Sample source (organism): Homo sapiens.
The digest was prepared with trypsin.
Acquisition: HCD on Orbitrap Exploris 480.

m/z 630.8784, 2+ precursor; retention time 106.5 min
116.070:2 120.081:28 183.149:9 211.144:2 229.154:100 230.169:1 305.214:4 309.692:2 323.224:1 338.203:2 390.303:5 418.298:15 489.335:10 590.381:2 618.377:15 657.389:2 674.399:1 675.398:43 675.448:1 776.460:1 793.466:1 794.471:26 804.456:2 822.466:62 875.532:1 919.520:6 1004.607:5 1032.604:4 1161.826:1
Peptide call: [TMTpro]-LAEGFPLPL
Confidence: very strong
Modified residues: a TMTpro tag on the N-terminus
Mass error: -2.2 ppm
Species: Homo sapiens
Measured neutral mass: 1259.742 Da
Termini: one end was not made by the enzyme
Order taken from the database: P8-L9
Fragment assignments: 229.15 -> y2; 418.30 -> b1; 489.34 -> b2; 618.38 -> b3; 675.40 -> b4; 822.47 -> b5; 919.52 -> b6; 1032.60 -> b7; 211.14 -> y2-H2O; 657.39 -> b4-H2O; 804.46 -> b5-H2O; 390.30 -> a1; 590.38 -> a3; 794.47 -> a5; 1004.61 -> a7; 120.08 -> imm F; 305.21 -> whole tag